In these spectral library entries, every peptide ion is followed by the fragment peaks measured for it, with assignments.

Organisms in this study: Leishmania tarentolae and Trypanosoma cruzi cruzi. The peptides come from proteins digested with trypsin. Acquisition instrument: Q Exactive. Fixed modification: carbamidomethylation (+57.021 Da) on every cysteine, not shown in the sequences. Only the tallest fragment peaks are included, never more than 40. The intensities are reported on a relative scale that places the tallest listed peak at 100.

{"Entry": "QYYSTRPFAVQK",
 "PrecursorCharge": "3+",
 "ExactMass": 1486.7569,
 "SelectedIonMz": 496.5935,
 "peak_list": [[115.022, 5.80], [119.050, 4.29], [123.989, 8.02], [129.103, 31.27, "y1-H2O"], [130.087, 17.46, "y1-NH3"], [136.076, 100.00, "immonium Y"], [147.113, 17.42, "y1"], [159.092, 4.97], [178.053, 5.42], [192.999, 8.05], [210.026, 19.26], [212.021, 4.82], [240.134, 9.27], [246.124, 12.54], [247.107, 32.47], [253.094, 7.90], [257.161, 10.02, "y2-H2O"], [258.145, 15.16, "y2-NH3"], [264.134, 11.74, "a2"], [274.119, 9.03, "b2-H2O"], [275.172, 6.71, "y2"], [284.008, 24.45], [286.004, 15.87], [310.115, 10.94], [345.188, 4.21, "internal-STR"], [473.779, 5.22, "y8²⁺"], [490.589, 7.10, "p-H2O³⁺"], [517.294, 20.13, "y9²⁺"], [548.764, 12.01, "b9-H2O²⁺"], [598.300, 6.52, "b10-H2O²⁺"], [598.822, 13.49, "y10²⁺"], [660.348, 4.71], [689.397, 5.14, "y6"], [731.417, 3.49], [759.418, 8.93], [823.409, 4.68], [887.469, 5.76], [894.487, 5.48], [922.481, 8.87], [1051.528, 3.98]]}
Posterior probability: 0.99